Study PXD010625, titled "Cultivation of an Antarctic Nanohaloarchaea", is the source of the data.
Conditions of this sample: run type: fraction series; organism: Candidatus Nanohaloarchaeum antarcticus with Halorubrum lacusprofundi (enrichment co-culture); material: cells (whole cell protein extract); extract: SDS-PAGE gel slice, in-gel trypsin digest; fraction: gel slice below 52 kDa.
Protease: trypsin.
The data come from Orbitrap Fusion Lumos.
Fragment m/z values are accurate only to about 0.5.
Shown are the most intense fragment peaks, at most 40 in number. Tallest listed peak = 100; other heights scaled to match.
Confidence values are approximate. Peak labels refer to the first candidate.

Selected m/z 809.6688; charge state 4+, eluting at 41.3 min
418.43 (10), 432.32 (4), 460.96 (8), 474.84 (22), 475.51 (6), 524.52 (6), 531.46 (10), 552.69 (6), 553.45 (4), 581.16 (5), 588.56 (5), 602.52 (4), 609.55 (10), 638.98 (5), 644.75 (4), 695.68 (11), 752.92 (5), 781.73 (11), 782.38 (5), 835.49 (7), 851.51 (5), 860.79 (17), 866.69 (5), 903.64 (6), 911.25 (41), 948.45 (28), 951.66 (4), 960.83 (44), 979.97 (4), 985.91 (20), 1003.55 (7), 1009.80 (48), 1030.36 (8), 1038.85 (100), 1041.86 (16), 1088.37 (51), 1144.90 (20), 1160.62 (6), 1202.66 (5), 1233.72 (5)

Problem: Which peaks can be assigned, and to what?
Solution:
432.32,y3 +QER
638.98,y10++
695.68,y11++ +I
752.92,y12++ +D
911.25,y15++ +TTN
960.83,y16++ +V
1009.80,y17++ +V
1038.85,y18++ +G
1088.37,y19++ +V
1144.90,y20++ +L
985.91,y26+++
1041.86,y28+++ +PA
948.45,b9
474.84,b9++
531.46,b10++ +L
1160.62,b11 +V
609.55,b12++ +G
851.51,y14-H2O++
951.66,y16-H2O++
860.79,y14++ or y23-H2O+++

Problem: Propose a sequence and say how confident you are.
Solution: LPALDEDGHLVGVVTTNDIVEFVVRDQER (99%)